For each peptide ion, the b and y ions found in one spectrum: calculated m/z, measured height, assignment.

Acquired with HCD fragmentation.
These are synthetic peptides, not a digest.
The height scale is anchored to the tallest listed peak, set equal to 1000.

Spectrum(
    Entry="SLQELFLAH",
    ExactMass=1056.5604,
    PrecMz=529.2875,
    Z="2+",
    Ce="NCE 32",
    m_z=[156.077,201.123,227.114,244.137,300.679,329.182,340.198,429.229,458.225,487.266,571.309,600.350,729.393,857.452],
    y=[1000,346,562,14,65,125,338,39,100,433,17,329,390,281],
    ion=["y1","b2","y2","y4^2","y5^2","b3","y3","y7^2","b4","y4","b5","y5","y6","y7"]
)

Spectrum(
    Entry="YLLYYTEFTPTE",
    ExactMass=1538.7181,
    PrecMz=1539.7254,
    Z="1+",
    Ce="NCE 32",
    m_z=[249.108,277.155,346.161,390.239,447.209,553.302,716.365,946.456],
    y=[64,1000,497,730,154,228,52,53],
    ion=["y2","b2","y3","b3","y4","b4","b5","b7"]
)

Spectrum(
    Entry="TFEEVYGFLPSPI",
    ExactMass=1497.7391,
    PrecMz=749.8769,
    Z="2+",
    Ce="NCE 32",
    m_z=[229.155,249.123,316.187,378.166,413.239,507.209,526.324,606.277,826.362],
    y=[1000,103,70,35,224,64,92,20,20],
    ion=["y2","b2","y3","b3","y4","b4","y5","b5","b7"]
)

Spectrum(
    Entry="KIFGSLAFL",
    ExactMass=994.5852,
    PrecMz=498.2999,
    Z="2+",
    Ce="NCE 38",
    m_z=[132.102,242.186,279.170,350.207,389.255,446.276,533.308,646.392,717.429,864.498],
    y=[1000,68,739,9,79,28,204,344,429,47],
    ion=["y1","b2","y2","y3","b3","b4","b5","b6","b7","b8"]
)

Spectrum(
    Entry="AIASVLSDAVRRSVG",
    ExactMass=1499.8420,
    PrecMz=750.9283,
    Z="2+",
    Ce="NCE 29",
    m_z=[175.108,185.128,256.166,343.198,372.727,418.241,442.266,620.362,623.349,658.868,663.878,713.412,744.448,946.506],
    y=[113,684,305,328,1000,162,395,185,186,312,250,322,810,184],
    ion=["y2","b2","b3","b4","y7^2","y4","b5","b12^2","y12^2","y13^2","b13^2","b14^2","y7","y9"]
)

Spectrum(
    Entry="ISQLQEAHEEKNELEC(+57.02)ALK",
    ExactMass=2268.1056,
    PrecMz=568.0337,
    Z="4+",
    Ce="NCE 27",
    m_z=[147.113,201.123,260.197,329.182,442.266,488.742,491.265,500.577,518.757,524.256,552.790,567.270,609.956,617.311,620.307,647.651,681.832,690.337,699.367,704.347,708.341,719.348,733.391,750.362,768.868,785.880,850.401,862.434,914.431,970.973,976.477,1005.465],
    y=[36,158,9,51,9,10,18,9,7,31,14,28,53,25,27,255,20,229,6,5,31,1000,32,42,10,42,61,17,87,104,22,10],
    ion=["y1","b2","y2","b3","b4","y8^2","y4","y12^3","b9^2","y13^3","y9^2","y14^3","y15^3","y10^2","y5","y16^3","y11^2","y17^3","b6","b12^2","b18^3","y18^3","y6","y12^2","b13^2","y13^2","y14^2","y7","y15^2","y16^2","y8","b17^2"]
)

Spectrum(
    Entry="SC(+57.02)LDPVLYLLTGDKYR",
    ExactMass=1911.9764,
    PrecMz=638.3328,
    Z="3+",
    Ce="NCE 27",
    m_z=[175.119,248.070,361.154,466.277,476.181,638.326,719.409,739.373,776.922,833.464,852.457,1241.689],
    y=[52,355,55,46,45,1000,552,116,389,602,72,51],
    ion=["y1","b2","b3","y3","b4","y5","y12^2","y6","y13^2","y14^2","y7","y10"]
)

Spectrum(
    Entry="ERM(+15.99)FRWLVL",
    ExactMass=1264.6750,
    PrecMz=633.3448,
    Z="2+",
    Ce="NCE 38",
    m_z=[132.102,231.170,286.151,368.682,518.263,567.797,568.823,686.435,833.503,980.539],
    y=[547,1000,834,304,241,332,376,167,733,165],
    ion=["y1","y2","b2","b5^2","b7^2","b8^2","y8^2","y5","y6","y7"]
)

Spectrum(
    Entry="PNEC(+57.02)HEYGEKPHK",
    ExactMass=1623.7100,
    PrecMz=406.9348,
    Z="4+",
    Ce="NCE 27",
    m_z=[147.113,191.116,212.103,284.172,319.621,341.146,348.195,381.224,384.142,428.865,429.727,465.674,471.879,493.542,494.185,494.248,501.176,509.319,509.893,558.706,562.778,638.235,642.793,695.383,767.278],
    y=[417,385,265,266,409,180,136,1000,474,306,379,220,172,634,260,162,132,167,674,414,245,146,289,158,168],
    ion=["y1","y3^2","b2","y2","b5^2","b3","y6^2","y3","b6^2","y10^3","y7^2","b7^2","y11^3","b12^3","b8^2","y8^2","b4","y4","y12^3","b9^2","y9^2","b5","y10^2","y6","b6"]
)

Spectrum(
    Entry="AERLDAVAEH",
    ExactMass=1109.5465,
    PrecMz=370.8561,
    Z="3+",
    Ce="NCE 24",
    m_z=[156.077,178.582,179.098,201.087,228.116,235.640,263.635,285.119,293.153,328.672,356.156,357.188,455.225,455.741,470.272,520.262,526.262,585.299,641.289,656.336,755.405],
    y=[994,23,22,75,112,11,30,139,167,64,1000,50,289,310,73,512,148,545,36,903,92],
    ion=["y1","y3^2","b3^2","b2","y4^2","b4^2","y5^2","y2","b5^2","b6^2","y3","b3","y4","y8^2","b4","y9^2","y5","b5","y6","b6","b7"]
)